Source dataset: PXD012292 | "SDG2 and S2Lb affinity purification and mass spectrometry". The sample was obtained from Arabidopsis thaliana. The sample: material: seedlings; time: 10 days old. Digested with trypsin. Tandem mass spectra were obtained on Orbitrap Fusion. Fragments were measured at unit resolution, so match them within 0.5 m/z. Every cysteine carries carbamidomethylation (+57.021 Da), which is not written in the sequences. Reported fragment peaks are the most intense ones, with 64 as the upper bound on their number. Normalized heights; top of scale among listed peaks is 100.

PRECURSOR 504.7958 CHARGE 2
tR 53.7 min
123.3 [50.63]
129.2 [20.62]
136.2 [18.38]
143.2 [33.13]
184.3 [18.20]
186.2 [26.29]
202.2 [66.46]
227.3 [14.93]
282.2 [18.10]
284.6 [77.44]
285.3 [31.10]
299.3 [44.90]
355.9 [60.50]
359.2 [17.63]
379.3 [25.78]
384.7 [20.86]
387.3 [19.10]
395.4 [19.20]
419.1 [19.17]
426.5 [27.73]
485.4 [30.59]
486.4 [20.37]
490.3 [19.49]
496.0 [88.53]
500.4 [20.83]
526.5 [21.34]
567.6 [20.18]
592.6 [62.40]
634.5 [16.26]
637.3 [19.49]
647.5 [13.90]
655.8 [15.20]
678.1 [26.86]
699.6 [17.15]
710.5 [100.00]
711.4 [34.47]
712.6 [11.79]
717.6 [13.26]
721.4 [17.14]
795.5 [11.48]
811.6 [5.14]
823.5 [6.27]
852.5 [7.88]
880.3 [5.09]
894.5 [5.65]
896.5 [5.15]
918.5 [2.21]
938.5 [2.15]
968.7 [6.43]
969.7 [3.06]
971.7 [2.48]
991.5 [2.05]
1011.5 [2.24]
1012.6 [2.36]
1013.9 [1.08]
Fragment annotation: {"710.5": "y6", "355.9": "y6^2", "823.5": "y7 +I", "186.2": "b2 +KG", "299.3": "b3 +I", "129.2": "y1-H2O", "282.2": "b3-NH3", "496.0": "precursor-H2O^2", "711.4": "y6 M+1"}
Best candidate: KGIDPLTHK
Estimated probability: 40%
Lower-ranked matches: KGIDPITHK (40%)